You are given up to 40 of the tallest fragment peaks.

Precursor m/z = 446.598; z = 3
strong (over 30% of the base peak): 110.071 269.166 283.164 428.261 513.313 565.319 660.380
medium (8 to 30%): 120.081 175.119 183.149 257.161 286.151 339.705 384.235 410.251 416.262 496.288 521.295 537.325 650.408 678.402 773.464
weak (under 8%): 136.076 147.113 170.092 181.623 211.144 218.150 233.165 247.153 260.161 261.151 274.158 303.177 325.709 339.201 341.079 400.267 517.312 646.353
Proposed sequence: RGITHLFPIQR (prob. 99%)
Formula: C61H100N20O14
Intensity explained: 81%
Cleavages seen: 7 of 10
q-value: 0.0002
Precursor neutral mass: 1336.772 Da
Order not fixed by the main ion series: R1-T4
Peak annotations: 110.071 [imm(H)], 120.081 [imm(F)], 175.119 [y1], 183.149 [int. PI-28], 211.144 [int. PI], 257.161 [y4(2+)], 274.158 [b5-18(2+)], 283.164 [b5(2+)], 286.151 [y2-17], 303.177 [y2], 339.201 [int. PIQ], 339.705 [b6(2+)], 400.267 [a4], 410.251 [b4-18], 416.262 [y3], 428.261 [b4], 496.288 [y4-17], 513.313 [y4], 537.325 [a5], 565.319 [b5], 650.408 [a6], 660.380 [y5], 678.402 [b6], 773.464 [y6]

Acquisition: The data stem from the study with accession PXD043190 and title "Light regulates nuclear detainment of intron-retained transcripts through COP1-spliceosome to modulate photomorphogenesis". organism=Arabidopsis thaliana. Conditions of this sample: genotype: DCS3 overexpression (HA tag); treatment: immunoprecipitation bait DCS3 (HA tag). The enzyme used for digestion was trypsin. How were the spectra acquired? On Orbitrap Fusion, using HCD.